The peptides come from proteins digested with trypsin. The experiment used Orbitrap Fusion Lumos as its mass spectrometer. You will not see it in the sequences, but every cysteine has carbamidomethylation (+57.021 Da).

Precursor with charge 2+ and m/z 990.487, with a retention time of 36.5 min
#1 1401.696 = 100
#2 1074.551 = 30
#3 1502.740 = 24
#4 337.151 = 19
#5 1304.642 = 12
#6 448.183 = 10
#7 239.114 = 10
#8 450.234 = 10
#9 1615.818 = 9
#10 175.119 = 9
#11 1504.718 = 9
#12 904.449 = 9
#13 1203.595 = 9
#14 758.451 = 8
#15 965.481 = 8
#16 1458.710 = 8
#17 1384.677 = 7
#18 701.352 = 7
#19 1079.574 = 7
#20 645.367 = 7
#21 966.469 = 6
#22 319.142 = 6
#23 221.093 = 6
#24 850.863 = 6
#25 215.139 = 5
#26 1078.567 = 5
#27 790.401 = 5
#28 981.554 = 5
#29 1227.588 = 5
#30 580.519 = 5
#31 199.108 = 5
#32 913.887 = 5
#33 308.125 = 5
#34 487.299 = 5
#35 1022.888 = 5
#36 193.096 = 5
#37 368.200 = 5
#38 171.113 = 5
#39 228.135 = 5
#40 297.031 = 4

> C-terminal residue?
The residue is arginine (R).

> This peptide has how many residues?
Its length is 18 residues.

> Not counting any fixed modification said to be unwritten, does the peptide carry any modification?
Negative.

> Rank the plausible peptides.
GSGYLTPTEGINAMHYLR (firm)

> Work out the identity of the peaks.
[(175.12, "y1"), (790.40, "y6"), (904.45, "y7"), (1074.55, "y9"), (1203.60, "y10"), (1304.64, "y11"), (1401.70, "y12"), (701.35, "y12(2+)"), (1502.74, "y13"), (1615.82, "y14"), (1384.68, "y12-NH3"), (171.11, "int GI"), (193.10, "int GY-CO"), (199.11, "int TP"), (215.14, "int LT"), (221.09, "int GY"), (228.14, "int IN"), (308.13, "int SGY")]

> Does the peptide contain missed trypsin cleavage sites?
None.

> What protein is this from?
Chitinase ChiA (chiA, A5FB63), residues 1413 to 1430.

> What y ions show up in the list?
y1, y6, y7, y9, y10, y11, y12, y13 and y14.